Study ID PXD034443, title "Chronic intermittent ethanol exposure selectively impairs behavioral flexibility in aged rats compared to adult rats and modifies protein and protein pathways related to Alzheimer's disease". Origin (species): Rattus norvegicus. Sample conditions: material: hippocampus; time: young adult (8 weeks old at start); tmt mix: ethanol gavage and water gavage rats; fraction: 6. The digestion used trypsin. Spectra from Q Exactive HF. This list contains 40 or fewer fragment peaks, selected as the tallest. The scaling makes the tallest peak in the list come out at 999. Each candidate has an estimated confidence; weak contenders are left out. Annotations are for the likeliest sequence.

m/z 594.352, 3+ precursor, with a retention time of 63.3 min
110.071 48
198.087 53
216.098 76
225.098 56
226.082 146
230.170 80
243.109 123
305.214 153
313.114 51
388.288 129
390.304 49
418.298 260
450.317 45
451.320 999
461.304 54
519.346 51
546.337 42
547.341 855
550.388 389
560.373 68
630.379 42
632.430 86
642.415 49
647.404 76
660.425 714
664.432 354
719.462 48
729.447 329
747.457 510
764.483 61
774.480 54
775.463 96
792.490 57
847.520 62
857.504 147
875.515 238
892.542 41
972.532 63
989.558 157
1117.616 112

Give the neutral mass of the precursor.
Subtract 1.00728 from the m/z and multiply the result by 3: 1780.034 Da.

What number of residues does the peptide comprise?
10 residues long.

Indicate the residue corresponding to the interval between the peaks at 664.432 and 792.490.
The gap amounts to 128.058; the matching residue is glutamine (Q) at residue mass 128.059.

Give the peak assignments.
y1 at 451.320; y2 at 550.388; y3 at 664.432; y4 at 792.490; b1 at 418.298; b2 at 547.341; b3 at 660.425; b4 at 747.457; b5 at 875.515; b6 at 989.558; b7 at 1117.616; y3-NH3 at 647.404; y4-H2O at 774.480; y4-NH3 at 775.463; b3-H2O at 642.415; b4-H2O at 729.447; b5-H2O at 857.504; b6-NH3 at 972.532; a1 at 390.304; a2 at 519.346; a3 at 632.430; a4 at 719.462; a5 at 847.520; int SQ-H2O at 198.087; int SQ at 216.098; int QN at 243.109; cleaved tag at 305.214

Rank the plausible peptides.
[+304.2071]-LELSQNQNVK[+304.2071]
Chance of being right: 99%

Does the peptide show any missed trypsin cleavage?
No.

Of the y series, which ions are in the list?
y1, y2, y3 and y4.